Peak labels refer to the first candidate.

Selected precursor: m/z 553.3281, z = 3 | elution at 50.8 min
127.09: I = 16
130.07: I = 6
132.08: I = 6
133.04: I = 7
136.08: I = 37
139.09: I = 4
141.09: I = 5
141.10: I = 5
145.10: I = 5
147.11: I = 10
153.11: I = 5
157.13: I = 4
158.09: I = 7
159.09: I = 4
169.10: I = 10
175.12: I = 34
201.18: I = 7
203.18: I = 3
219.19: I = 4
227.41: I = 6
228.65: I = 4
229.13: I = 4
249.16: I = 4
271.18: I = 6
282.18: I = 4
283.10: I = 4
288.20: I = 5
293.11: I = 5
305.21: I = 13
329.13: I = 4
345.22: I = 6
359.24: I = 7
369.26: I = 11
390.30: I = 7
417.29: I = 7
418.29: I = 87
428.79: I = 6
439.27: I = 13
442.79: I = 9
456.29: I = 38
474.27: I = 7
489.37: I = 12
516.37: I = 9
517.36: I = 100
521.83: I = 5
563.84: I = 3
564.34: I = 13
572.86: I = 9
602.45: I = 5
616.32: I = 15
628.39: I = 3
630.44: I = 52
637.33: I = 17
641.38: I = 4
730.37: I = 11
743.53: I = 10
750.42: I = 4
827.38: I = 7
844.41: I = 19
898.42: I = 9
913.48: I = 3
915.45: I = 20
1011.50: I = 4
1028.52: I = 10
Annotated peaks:
- b2, 517.36
- b1, 418.29
- b3, 630.44
- y4, 456.29
- y1, 175.12
- y8, 915.45
- y7, 844.41
- y5, 616.32
- y4-NH3, 439.27
- a2, 489.37
- y6, 730.37
- b4, 743.53
- internal PA, 169.10
- y9, 1028.52
- y8-NH3, 898.42
- y1-NH3, 158.09
- y7-NH3, 827.38
- a1, 390.30
- y3, 359.24
- immonium C(cam), 133.04
- y2-NH3, 271.18
- internal PA-CO, 141.10
- a3, 602.45
- y2, 288.20
- y9-NH3, 1011.50
- internal C[+57.0215]PA, 329.13
- internal PAL, 282.18
- y4^2, 228.65
Putative peptide: [+304.2054]-LVILANNC[+57.0215]PALR [0.99]
Elemental formula: C66[13C]7H128N21[15N]O19S | Theoretical neutral mass: 1656.9652 Da | Mass error: -1.6 ppm | Cleavages seen: 11 of 11 | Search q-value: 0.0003 | Neutral mass: 1656.962 Da | Order not fixed by the main ion series: none

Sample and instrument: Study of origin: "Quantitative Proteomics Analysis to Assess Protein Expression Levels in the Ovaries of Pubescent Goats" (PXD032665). The sample material stems from Capra hircus. Conditions of this sample: strain: Anhui white goat; material: ovary; itraq mix: prepubertal and pubertal ovaries. Proteolysis was carried out with trypsin. Instrument | Q Exactive HF.